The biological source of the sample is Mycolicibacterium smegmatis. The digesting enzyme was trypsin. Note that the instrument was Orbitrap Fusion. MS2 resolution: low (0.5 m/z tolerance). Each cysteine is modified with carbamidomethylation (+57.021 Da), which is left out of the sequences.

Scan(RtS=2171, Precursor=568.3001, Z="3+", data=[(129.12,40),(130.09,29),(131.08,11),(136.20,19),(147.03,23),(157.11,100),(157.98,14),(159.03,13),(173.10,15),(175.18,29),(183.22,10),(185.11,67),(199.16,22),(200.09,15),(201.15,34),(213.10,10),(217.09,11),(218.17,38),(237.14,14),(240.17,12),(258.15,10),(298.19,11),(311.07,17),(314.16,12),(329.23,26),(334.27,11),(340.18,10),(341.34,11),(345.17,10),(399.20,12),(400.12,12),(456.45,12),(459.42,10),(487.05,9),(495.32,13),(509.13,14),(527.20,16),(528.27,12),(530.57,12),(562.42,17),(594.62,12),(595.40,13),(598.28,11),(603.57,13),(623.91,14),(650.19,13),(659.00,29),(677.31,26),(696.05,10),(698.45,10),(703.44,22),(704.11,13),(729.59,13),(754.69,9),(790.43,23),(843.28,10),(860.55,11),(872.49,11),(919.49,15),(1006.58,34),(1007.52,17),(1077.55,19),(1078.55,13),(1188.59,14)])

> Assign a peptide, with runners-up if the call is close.
ALIAEQASEIDTKDAK, probability 99%

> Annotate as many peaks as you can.
147.03 y_1 +K, 218.17 y_2 +A, 677.31 y_6, 790.43 y_7 +I, 919.49 y_8 +E, 1006.58 y_9 +S, 1077.55 y_10 +A, 603.57 y_11^2 +Q, 703.44 y_13^2 +AE, 185.11 b_2 +AL, 298.19 b_3 +I, 129.12 y_1-H2O, 201.15 y_2-NH3, 1188.59 y_11-NH3, 157.11 a_2, 1007.52 y_9 isotope, 1078.55 y_10 isotope

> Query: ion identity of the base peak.
The signal at m/z 157.11 is annotated a_2: the first 2 residues (AL), charge 1+, minus CO.

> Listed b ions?
b2 and b3.